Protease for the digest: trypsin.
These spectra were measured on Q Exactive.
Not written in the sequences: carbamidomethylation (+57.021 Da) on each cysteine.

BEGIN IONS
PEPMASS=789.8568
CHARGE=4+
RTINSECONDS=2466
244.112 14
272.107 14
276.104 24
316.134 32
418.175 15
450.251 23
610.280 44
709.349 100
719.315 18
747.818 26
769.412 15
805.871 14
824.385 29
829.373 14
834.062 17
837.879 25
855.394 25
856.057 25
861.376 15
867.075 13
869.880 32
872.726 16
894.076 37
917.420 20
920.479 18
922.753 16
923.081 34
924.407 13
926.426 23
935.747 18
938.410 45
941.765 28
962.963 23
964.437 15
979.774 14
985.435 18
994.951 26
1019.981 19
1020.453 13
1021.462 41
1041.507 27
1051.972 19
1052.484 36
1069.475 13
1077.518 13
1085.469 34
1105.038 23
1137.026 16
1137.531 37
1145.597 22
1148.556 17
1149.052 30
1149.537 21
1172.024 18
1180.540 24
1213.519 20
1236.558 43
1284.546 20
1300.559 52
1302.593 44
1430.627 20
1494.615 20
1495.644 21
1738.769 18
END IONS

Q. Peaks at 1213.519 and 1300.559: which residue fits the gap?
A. With a residue mass of 87.032, serine (S) matches the gap of 87.040.

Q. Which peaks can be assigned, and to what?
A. 450.251 = y3; 610.280 = y4; 709.349 = y5; 824.385 = y6; 938.410 = y7; 1085.469 = y8; 1213.519 = y9; 1300.559 = y10; 719.315 = y11++; 1494.615 = y12; 747.818 = y12++; 1738.769 = y14; 869.880 = y14++; 926.426 = y15++; 994.951 = y16++; 1051.972 = y17++; 1137.026 = y19++; 1180.540 = y20++; 855.394 = y22+++; 922.753 = y24+++; 941.765 = y25+++; 985.435 = y26+++; 1021.462 = y8-CH4SO; 1236.558 = y10-CH4SO; 1430.627 = y12-CH4SO; 837.879 = y14-CH4SO++; 861.376 = y14-NH3++; 917.420 = y15-H2O++; 1019.981 = y17-CH4SO++; 1172.024 = y20-NH3++; 316.134 = b3-H2O; 276.104 = internal QM[+15.9949]; 923.081 = y24+++ iso1; 1137.531 = y19++ iso1

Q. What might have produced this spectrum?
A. {"TTMGSDGFSGLNHIMIGHSQM[+15.9949]NDVCFQR": "99%"}